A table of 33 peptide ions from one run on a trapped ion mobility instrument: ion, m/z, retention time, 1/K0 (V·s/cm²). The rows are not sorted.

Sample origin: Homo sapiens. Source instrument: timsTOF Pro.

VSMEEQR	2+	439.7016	14.9	0.770
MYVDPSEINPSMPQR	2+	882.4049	58.7	1.074
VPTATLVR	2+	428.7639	33.2	0.781
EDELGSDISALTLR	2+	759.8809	73.1	1.022
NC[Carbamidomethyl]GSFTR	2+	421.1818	7.6	0.763
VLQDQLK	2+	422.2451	26.3	0.773
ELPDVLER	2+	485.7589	51.1	0.840
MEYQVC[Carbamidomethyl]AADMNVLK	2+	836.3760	63.6	1.064
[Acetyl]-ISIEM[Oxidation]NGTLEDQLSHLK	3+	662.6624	58.5	0.934
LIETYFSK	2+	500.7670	48.3	0.837
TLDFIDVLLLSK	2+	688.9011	105.1	1.011
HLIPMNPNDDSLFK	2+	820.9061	62.8	1.046
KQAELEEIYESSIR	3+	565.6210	53.1	0.862
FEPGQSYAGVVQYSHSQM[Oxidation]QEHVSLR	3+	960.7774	51.0	1.101
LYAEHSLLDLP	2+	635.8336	73.5	0.943
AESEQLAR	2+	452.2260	13.3	0.783
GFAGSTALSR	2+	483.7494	32.2	0.825
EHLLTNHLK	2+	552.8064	20.3	0.888
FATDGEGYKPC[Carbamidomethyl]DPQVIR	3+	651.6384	44.7	0.794
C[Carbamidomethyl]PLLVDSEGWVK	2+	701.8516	66.5	0.995
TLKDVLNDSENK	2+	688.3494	34.3	0.957
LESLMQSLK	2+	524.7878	49.6	0.852
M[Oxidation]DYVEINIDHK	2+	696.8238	43.3	0.975
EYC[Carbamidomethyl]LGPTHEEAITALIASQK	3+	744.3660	68.9	0.963
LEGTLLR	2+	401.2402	35.0	0.770
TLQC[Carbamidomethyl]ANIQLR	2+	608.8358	71.7	0.934
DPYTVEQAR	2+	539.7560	28.3	0.854
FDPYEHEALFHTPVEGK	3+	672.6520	54.1	0.884
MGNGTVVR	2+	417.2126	16.0	0.757
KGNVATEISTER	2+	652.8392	23.0	0.942
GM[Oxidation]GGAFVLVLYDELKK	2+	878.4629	81.4	1.182
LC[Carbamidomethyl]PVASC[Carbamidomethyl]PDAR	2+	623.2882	30.2	0.909
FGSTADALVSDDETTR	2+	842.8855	47.1	1.045